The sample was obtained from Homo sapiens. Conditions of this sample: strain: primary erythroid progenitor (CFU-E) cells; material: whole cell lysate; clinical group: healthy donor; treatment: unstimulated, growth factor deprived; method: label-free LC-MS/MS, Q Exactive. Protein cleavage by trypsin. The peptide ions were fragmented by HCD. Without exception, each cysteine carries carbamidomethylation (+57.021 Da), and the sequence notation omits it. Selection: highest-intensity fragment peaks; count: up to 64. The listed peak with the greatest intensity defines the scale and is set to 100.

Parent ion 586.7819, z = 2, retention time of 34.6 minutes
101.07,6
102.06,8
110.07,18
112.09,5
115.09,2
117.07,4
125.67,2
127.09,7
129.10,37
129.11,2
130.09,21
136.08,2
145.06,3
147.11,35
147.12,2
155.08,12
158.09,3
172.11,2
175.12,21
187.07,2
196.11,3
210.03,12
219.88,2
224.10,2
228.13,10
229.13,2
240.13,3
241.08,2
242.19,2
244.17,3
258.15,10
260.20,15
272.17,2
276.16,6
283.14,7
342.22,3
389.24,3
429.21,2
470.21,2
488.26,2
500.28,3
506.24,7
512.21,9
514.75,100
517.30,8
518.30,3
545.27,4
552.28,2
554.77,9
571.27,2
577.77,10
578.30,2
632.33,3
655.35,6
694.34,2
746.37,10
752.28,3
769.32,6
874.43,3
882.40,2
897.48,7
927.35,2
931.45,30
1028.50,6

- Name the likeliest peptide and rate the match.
  GSPGQNDQELK [very strong]

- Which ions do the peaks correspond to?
  y1 = 147.11, y2 = 260.20, y3 = 389.24, y4 = 517.30, y5 = 632.33, y6 = 746.37, y7 = 874.43, y8 = 931.45, y9 = 1028.50, y9²⁺ = 514.75, b2 = 145.06, y1-H2O = 129.10, y1-NH3 = 130.09, y2-H2O = 242.19, y4-NH3 = 500.28, y9-NH3²⁺ = 506.24, b3-H2O = 224.10, a2 = 117.07, precursor-H2O²⁺ = 577.77, int(PG-CO) = 127.09, int(PG) = 155.08, int(PGQ) = 283.14, int(PGQND) = 512.21, imm Q = 101.07, imm E = 102.06

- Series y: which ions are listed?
  y1, y2, y3, y4, y5, y6, y7, y8 and y9.

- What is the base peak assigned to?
  The identity of the m/z 514.75 peak is y9²⁺: the last 9 residues (PGQNDQELK), charge 2+.